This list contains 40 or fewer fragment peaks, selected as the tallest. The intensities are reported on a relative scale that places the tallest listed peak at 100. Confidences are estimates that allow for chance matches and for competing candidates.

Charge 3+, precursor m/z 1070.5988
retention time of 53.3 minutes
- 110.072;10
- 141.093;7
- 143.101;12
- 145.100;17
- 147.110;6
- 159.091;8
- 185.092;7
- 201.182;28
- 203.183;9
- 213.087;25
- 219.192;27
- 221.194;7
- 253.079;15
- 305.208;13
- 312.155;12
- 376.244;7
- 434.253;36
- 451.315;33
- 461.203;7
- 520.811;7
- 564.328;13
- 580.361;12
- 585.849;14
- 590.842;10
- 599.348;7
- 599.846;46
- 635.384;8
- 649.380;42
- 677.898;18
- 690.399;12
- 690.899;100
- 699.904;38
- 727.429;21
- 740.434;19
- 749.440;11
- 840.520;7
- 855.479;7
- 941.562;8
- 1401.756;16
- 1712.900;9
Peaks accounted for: {"451.315": "y1 +K[iTRAQ8plex]", "580.361": "y2 +E", "727.429": "y3 +F", "840.520": "y4 +L", "941.562": "y5 +T", "1401.756": "y9", "1712.900": "y12 +PDV", "520.811": "b4²⁺", "564.328": "b5²⁺ +S", "599.846": "b6²⁺ +A", "649.380": "b7²⁺ +V", "699.904": "b8²⁺ +T", "749.440": "b9²⁺ +V", "855.479": "b11²⁺ +PD", "590.842": "b6-H2O²⁺", "690.899": "b8-H2O²⁺", "740.434": "b9-H2O²⁺", "185.092": "PS internal", "213.087": "PD internal", "312.155": "VPD internal", "461.203": "PSFE internal"}
Suggested sequence: [iTRAQ8plex]-K[iTRAQ8plex]SSESAVTVPDVPSFETLFEK[iTRAQ8plex] 99%
Modified residues: an iTRAQ 8-plex tag on the N-terminus, an iTRAQ 8-plex tag on K1 and an iTRAQ 8-plex tag on K21
Formula: C124[13C]21H233N32[15N]3O45
Precursor error: +3.4 ppm
Cleavages seen: 13 of 20
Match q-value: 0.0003
Precursor neutral mass: 3208.775 Da

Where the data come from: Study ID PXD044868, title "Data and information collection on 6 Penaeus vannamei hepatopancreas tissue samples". Source species: Penaeus vannamei. Sample conditions: material: hepatopancreas; treatment: white spot syndrome virus infection; time: 12 h post infection. Protease used: trypsin. Instrument of acquisition: Q Exactive HF.